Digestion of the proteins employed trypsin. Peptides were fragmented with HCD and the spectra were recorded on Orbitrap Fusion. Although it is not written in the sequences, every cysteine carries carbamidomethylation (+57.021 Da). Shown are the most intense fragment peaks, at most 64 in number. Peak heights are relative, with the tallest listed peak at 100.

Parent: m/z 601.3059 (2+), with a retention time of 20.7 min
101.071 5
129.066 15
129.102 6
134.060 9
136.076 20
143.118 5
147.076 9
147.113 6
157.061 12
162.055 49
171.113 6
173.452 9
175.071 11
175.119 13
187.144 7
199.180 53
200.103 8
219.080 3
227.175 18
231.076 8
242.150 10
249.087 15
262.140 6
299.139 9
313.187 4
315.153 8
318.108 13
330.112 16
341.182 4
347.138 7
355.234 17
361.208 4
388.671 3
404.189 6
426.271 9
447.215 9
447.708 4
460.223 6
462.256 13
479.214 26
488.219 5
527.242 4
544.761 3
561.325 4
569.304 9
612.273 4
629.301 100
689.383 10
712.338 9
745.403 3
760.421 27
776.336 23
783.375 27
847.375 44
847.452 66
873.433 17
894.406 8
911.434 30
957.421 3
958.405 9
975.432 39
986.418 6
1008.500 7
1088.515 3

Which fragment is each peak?
y1 175.119; y3 404.189; y5 629.301; y5^2 315.153; y6 776.336; y6^2 388.671; y7 847.375; y8 975.432; y8^2 488.219; y9 1088.515; y9^2 544.761; b2 227.175; b3 355.234; b4 426.271; y5-17 612.273; y6-64 712.338; y7-64 783.375; y8-64 911.434; y8-18 957.421; y8-17 958.405; y8-18^2 479.214; a2 199.180; precursor-64^2 569.304; QA internal 200.103; AM[+15.9949] internal 219.080; IQ internal 242.150; IQA internal 313.187; QAM[+15.9949] internal 347.138; IQAM[+15.9949] internal 460.223; immonium Q 101.071

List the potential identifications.
- IIQAM[+15.9949]PQNDR | very high, 99%

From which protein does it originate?
Ribosomal RNA small subunit methyltransferase A (rsmA, A0AA86AJ55, Sulfurospirillum multivorans), residues 22 to 31.